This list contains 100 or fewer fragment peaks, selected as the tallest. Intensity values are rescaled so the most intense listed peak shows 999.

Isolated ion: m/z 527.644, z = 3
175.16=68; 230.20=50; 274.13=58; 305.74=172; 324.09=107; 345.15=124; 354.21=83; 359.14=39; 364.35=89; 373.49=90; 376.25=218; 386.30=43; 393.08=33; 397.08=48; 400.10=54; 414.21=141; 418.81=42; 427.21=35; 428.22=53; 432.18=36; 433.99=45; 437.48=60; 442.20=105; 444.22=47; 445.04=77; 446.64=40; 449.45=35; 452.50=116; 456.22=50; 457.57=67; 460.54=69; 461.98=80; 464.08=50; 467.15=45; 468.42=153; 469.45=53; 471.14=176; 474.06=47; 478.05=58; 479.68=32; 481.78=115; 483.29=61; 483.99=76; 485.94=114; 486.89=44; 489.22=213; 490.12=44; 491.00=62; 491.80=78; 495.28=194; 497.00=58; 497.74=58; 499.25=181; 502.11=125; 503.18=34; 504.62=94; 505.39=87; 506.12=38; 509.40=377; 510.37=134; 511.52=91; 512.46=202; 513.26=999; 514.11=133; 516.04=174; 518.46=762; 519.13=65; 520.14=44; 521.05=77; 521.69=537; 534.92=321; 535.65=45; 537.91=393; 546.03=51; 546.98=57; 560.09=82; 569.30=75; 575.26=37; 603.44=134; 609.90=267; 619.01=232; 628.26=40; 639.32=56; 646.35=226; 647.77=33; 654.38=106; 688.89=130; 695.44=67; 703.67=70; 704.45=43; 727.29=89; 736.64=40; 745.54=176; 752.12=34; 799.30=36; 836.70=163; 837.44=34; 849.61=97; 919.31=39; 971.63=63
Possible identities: {"[TMT6plex]-GLIPPEVDSVAVR": "confident, 99%"}
PTMs: a TMT 6/10/11-plex tag on the N-terminus; Theoretical neutral mass: 1579.9136 Da; Cleavages seen: 8 of 12; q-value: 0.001; Protein match: Cytosolic endo-beta-N-acetylglucosaminidase (Engase, A6HL61); Protein positions: 459-471; Species: Rattus norvegicus; Order not fixed by the main ion series: G1-I3, P5-E6, D8-S9
Ion assignments: 175.16 is y1, 274.13 is y2, 324.09 is y6 2+, 345.15 is y3, 373.49 is y7 2+, 444.22 is y4, 468.42 is b7 2+, 513.26 is b3, 514.11 is b3 iso1, 521.69 is precursor-H2O 3+, 534.92 is y10 2+, 609.90 is b10-H2O 2+, 619.01 is b10 2+, 646.35 is y6, 654.38 is b11 2+, 745.54 is y7, 836.70 is b6, 971.63 is y9

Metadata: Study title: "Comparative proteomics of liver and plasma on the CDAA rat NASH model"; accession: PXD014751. Sample species: Rattus norvegicus. Protease used: trypsin. These are CID spectra acquired on Orbitrap Fusion Lumos. The fragment scans are low resolution (about ±0.5 m/z).